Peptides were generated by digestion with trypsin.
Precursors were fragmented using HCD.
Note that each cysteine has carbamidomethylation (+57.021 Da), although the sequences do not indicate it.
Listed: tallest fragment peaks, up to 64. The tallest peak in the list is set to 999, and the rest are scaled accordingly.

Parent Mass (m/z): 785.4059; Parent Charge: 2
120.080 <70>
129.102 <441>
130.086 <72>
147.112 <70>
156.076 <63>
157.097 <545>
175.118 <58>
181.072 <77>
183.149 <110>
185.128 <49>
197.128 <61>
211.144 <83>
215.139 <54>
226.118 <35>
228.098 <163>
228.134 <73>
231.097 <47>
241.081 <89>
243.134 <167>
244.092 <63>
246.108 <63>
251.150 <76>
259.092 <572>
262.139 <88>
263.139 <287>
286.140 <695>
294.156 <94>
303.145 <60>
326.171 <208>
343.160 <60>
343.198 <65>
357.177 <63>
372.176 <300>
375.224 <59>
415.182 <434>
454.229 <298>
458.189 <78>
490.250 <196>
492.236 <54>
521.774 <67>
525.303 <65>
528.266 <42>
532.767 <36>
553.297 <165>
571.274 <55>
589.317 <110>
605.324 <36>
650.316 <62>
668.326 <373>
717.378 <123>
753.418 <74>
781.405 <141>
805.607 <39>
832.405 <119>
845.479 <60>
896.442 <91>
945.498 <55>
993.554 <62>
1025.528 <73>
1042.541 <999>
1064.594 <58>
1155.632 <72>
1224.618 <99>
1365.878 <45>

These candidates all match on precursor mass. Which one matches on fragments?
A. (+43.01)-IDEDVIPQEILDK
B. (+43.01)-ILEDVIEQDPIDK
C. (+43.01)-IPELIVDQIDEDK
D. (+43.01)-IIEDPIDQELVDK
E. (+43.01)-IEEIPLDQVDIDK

E
Matches (b and y ions) = 4 for A, 4 for B, 4 for C, 3 for D and 14 for E.

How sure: 0.99
Labelled peaks:
147.112 y1
262.139 y2
375.224 y3
490.250 y4
589.317 y5
717.378 y6
832.405 y7
1042.541 y9
521.774 y9(2+)
1155.632 y10
157.097 b1
286.140 b2
415.182 b3
528.266 b4
130.086 y1-NH3
129.102 a1
183.149 IP-CO internal
211.144 IP internal
215.139 EI-CO internal
228.134 QV internal
231.097 EE-CO internal
241.081 EE-H2O internal
243.134 EI internal
244.092 DQ internal
259.092 EE internal
326.171 PLD internal
343.160 DQV internal
357.177 LDQ internal
372.176 EEI internal
454.229 PLDQ internal
458.189 DQVD internal
553.297 PLDQV internal
668.326 PLDQVD internal